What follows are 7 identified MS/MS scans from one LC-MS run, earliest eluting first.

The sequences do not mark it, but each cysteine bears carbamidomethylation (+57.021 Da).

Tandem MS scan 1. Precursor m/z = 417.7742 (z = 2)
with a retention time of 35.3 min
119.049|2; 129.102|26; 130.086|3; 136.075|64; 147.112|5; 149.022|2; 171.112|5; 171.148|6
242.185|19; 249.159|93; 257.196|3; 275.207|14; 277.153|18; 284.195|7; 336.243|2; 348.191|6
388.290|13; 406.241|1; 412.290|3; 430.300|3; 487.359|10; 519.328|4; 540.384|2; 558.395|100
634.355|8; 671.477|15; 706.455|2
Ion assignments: {"147.112": "y1", "275.207": "y2", "388.290": "y3", "487.359": "y4", "558.395": "y5", "671.477": "y6", "336.243": "y6^2", "277.153": "b2", "348.191": "b3", "129.102": "y1-H2O", "130.086": "y1-NH3", "257.196": "y2-H2O", "249.159": "a2", "171.112": "internal-AV", "242.185": "internal-LK", "284.195": "internal-IAV", "412.290": "internal-AVLK", "136.075": "immonium Y"}
Candidate peptides: {"YIAVLKK": "99%"}
Chemical formula: C41H71N9O9
Theoretical neutral mass: 833.5375 Da
From protein: ER membrane protein complex subunit 1 (EMC1, Q8N766)
Order not fixed by the main ion series: none

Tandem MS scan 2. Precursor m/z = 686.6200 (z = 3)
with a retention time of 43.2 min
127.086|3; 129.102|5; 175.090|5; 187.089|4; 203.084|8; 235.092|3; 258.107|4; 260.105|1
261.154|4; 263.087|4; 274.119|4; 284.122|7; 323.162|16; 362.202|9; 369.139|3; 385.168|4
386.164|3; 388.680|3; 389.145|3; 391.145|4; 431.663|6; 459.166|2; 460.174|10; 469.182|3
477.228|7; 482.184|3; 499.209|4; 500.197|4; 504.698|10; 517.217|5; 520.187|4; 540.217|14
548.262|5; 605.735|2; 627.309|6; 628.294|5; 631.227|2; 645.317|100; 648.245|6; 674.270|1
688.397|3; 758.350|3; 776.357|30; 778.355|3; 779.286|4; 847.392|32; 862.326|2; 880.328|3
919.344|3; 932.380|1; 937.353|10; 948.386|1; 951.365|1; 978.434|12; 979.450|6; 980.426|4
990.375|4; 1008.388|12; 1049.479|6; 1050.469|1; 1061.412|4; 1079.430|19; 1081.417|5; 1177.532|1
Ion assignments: {"261.154": "y2", "362.202": "y3", "477.228": "y4", "548.262": "y5", "645.317": "y6", "323.162": "y6^2", "776.357": "y7", "388.680": "y7^2", "847.392": "y8", "978.434": "y9", "1049.479": "y10", "1177.532": "y12", "263.087": "b2", "391.145": "b3", "520.187": "b4", "648.245": "b5", "779.286": "b6", "880.328": "b7", "937.353": "b8", "1008.388": "b9", "1079.430": "b10", "129.102": "y1-H2O", "627.309": "y6-H2O", "628.294": "y6-NH3", "758.350": "y7-H2O", "862.326": "b7-H2O", "919.344": "b8-H2O", "990.375": "b9-H2O", "1061.412": "b10-H2O", "235.092": "a2", "175.090": "internal-AM-CO", "203.084": "internal-AM", "258.107": "internal-QE", "260.105": "internal-MQ", "274.119": "internal-AAM", "284.122": "internal-PAD", "385.168": "internal-PADT", "386.164": "internal-QEQ", "389.145": "internal-MQE", "499.209": "internal-PADTN"}
Candidate peptides: {"MMQEQMTGAAMAMPADTNK picked at isotope +1": "90%"}
Chemical formula: C81H137N23O29S5
Theoretical neutral mass: 2055.8556 Da
From protein: ER membrane protein complex subunit 3 (EMC3, Q9P0I2)
Order not fixed by the main ion series: N18-K19

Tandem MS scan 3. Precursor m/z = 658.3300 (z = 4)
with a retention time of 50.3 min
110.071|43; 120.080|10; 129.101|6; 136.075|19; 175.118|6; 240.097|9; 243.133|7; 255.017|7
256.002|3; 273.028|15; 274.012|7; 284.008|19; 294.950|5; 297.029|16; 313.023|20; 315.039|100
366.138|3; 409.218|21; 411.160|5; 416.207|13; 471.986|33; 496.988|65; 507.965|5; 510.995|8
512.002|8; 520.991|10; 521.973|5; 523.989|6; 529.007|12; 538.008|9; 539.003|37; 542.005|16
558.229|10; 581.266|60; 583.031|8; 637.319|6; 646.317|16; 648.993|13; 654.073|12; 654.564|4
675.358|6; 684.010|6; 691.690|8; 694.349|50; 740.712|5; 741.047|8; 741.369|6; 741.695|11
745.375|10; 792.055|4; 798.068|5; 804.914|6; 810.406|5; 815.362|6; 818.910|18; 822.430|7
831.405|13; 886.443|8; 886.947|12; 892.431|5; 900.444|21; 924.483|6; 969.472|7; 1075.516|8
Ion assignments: {"175.118": "y1", "409.218": "y3", "581.266": "y5", "694.349": "y6", "831.405": "y7", "416.207": "y7^2", "886.947": "y15^2", "648.993": "y17^3", "691.690": "y18^3", "740.712": "y19^3", "240.097": "b2", "411.160": "b4", "558.229": "b5", "745.375": "b14^2", "818.910": "b15^2", "900.444": "b16^2", "646.317": "b17^3", "684.010": "b18^3", "810.406": "b15-NH3^2", "654.073": "prec-NH3^4", "110.071": "immonium H", "120.080": "immonium F", "136.075": "immonium Y", "741.047": "y19^3 13C"}
Candidate peptides: {"[Gln->pyro-Glu]-QQGNFKATYRAGIAFYHLGDYAR": "90%"}
Chemical formula: C121H172N34O33
Theoretical neutral mass: 2629.2826 Da
From protein: Tetratricopeptide repeat protein 9B (TTC9B, Q8N6N2)
Order not fixed by the main ion series: Q1-Q2, G3-N4, A7-T8, Y9-A14, G19-D20, Y21-A22

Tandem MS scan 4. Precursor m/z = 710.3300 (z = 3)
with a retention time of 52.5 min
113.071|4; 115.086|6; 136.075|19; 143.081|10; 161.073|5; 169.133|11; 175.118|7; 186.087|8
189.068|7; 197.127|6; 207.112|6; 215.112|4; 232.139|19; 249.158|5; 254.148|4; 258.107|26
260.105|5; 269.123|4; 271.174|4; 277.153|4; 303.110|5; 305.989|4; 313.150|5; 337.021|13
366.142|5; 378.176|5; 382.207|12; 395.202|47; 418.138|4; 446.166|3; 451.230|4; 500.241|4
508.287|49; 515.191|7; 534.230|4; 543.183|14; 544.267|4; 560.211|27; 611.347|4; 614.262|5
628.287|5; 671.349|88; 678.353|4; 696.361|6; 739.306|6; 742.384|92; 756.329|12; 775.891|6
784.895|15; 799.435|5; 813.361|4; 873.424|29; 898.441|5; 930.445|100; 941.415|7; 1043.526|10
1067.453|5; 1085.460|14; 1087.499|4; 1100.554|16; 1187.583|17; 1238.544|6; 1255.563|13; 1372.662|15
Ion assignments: {"175.118": "y1", "232.139": "y2", "395.202": "y3", "508.287": "y4", "671.349": "y5", "742.384": "y6", "873.424": "y7", "930.445": "y8", "1043.526": "y9", "1100.554": "y10", "1187.583": "y11", "1372.662": "y13", "784.895": "y15^2", "143.081": "b2", "258.107": "b3", "446.166": "b5", "560.211": "b6", "756.329": "b8", "941.415": "b10", "1085.460": "b12", "1255.563": "b14", "215.112": "y2-NH3", "378.176": "y3-NH3", "775.891": "y15-H2O^2", "543.183": "b6-NH3", "739.306": "b8-NH3", "1067.453": "b12-H2O", "1238.544": "b14-NH3", "115.086": "a2", "161.073": "internal-MG-CO", "169.133": "internal-PV-CO", "186.087": "internal-GQ", "189.068": "internal-MG", "197.127": "internal-PV", "249.158": "internal-YL-CO", "254.148": "internal-PVG", "260.105": "internal-GMA", "269.123": "internal-GNP", "277.153": "internal-YL", "303.110": "internal-MGN", "382.207": "internal-PVGQ", "418.138": "internal-DMGN", "136.075": "immonium Y"}
Candidate peptides: {"AADMGNPVGQSGLGMAYLYGR picked at isotope +1": "90%"}
Chemical formula: C91H142N26O29S2
Theoretical neutral mass: 2126.9877 Da
From protein: Protein sel-1 homolog 1 (SEL1L, Q9UBV2)
Order not fixed by the main ion series: M4-G5, P7-V8, G9-Q10

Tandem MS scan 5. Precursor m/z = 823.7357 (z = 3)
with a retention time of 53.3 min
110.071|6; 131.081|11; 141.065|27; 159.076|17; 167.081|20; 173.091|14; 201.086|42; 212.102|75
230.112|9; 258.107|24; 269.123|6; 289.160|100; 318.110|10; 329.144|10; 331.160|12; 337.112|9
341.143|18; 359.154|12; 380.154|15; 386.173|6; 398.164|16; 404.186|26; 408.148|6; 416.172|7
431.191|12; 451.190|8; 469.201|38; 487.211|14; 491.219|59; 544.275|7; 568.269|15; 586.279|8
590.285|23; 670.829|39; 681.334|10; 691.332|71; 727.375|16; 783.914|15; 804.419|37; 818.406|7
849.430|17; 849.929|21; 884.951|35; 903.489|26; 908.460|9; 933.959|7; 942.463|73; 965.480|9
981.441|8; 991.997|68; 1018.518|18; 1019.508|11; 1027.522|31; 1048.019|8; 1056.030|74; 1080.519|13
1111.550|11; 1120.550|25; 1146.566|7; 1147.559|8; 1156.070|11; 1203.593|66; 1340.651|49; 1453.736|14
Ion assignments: {"289.160": "y3", "404.186": "y4", "491.219": "y5", "590.285": "y6", "691.332": "y7", "804.419": "y8", "903.489": "y9", "1018.518": "y10", "1146.566": "y11", "1203.593": "y12", "1340.651": "y13", "670.829": "y13^2", "1453.736": "y14", "727.375": "y14^2", "783.914": "y15^2", "849.430": "y16^2", "884.951": "y17^2", "942.463": "y18^2", "991.997": "y19^2", "1027.522": "y20^2", "1056.030": "y21^2", "1120.550": "y22^2", "1156.070": "y23^2", "159.076": "b2", "230.112": "b3", "359.154": "b4", "416.172": "b5", "487.211": "b6", "586.279": "b7", "933.959": "y18-NH3^2", "1147.559": "y23-NH3^2", "141.065": "b2-H2O", "212.102": "b3-H2O", "341.143": "b4-H2O", "398.164": "b5-H2O", "469.201": "b6-H2O", "568.269": "b7-H2O", "1111.550": "b12-H2O", "131.081": "a2", "331.160": "a4", "173.091": "internal-TA", "201.086": "internal-AE", "258.107": "internal-AEG", "318.110": "internal-DAM", "329.144": "internal-AEGA", "431.191": "internal-DAML", "110.071": "immonium H", "849.929": "y16^2 13C"}
Candidate peptides: {"GTAEGAVDAMLLHGQDVITVSN[Deamidated]GGR": "99%"}
Chemical formula: C102H169N31O38S
Theoretical neutral mass: 2468.1966 Da
From protein: ER membrane protein complex subunit 1 (EMC1, Q8N766)
Order not fixed by the main ion series: G1-T2, G23-R25

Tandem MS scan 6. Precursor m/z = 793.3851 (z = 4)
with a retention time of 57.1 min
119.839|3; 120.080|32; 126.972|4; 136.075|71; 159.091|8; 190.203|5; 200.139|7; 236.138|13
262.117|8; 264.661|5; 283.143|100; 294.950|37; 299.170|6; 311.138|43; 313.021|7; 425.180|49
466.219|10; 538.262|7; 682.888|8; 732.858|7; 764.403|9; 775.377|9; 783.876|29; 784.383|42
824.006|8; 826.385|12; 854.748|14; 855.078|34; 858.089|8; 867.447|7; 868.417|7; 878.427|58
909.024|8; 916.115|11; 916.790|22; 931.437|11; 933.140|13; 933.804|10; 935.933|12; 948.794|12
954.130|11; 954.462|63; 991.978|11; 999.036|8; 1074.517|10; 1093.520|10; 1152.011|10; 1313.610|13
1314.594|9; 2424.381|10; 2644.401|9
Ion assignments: {"931.437": "y9", "466.219": "y9^2", "826.385": "y15^2", "991.978": "y18^2", "854.748": "y24^3", "878.427": "y25^3", "916.115": "y26^3", "954.130": "y27^3", "311.138": "b2", "425.180": "b3", "538.262": "b4", "283.143": "a2", "262.117": "internal-FN", "299.170": "internal-NLA", "120.080": "immonium F", "136.075": "immonium Y", "855.078": "y24^3 13C"}
Candidate peptides: {"YFNLASQGGHILAFYNLAQMHASGTGVM[Oxidation]R": "85%", "something unlisted": "15%"}
Chemical formula: C141H212N40O40S2
Theoretical neutral mass: 3169.5226 Da
From protein: Protein sel-1 homolog 1 (SEL1L, Q9UBV2)
Order not fixed by the main ion series: Y1-F2, S6-I11, L12-F14, Y15-M20, H21-R29

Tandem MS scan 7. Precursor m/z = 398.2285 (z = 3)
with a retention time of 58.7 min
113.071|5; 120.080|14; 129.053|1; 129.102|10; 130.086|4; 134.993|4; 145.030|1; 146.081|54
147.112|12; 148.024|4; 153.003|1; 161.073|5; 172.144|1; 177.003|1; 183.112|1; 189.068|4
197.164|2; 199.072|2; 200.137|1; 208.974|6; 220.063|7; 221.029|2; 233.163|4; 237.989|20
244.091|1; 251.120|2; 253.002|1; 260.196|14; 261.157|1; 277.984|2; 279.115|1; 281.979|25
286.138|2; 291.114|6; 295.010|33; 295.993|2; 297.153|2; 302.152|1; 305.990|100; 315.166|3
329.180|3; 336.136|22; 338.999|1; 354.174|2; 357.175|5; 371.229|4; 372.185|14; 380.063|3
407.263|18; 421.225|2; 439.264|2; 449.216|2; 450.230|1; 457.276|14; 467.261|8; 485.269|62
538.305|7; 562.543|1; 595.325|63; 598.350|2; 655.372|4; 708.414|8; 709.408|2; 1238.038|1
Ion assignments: {"147.112": "y1", "260.196": "y2", "407.263": "y3", "538.305": "y4", "595.325": "y5", "708.414": "y6", "200.137": "b2", "315.166": "b3", "372.185": "b4", "485.269": "b5", "598.350": "b6", "655.372": "b7", "129.102": "y1-H2O", "130.086": "y1-NH3", "183.112": "b2-NH3", "297.153": "b3-H2O", "354.174": "b4-H2O", "467.261": "b5-H2O", "172.144": "a2", "457.276": "a5", "244.091": "internal-ADG", "286.138": "internal-DGL", "302.152": "internal-LGM", "336.136": "internal-GMF", "357.175": "internal-ADGL", "449.216": "internal-LGMF", "120.080": "immonium F"}
Candidate peptides: {"KADGLLGMFLK": "99%"}
Chemical formula: C55H93N13O14S
Theoretical neutral mass: 1191.6686 Da
From protein: ER membrane protein complex subunit 1 (EMC1, Q8N766)
Order not fixed by the main ion series: K1-A2

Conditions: The specimen is from Homo sapiens. For digestion, trypsin was used. Fragmented using HCD.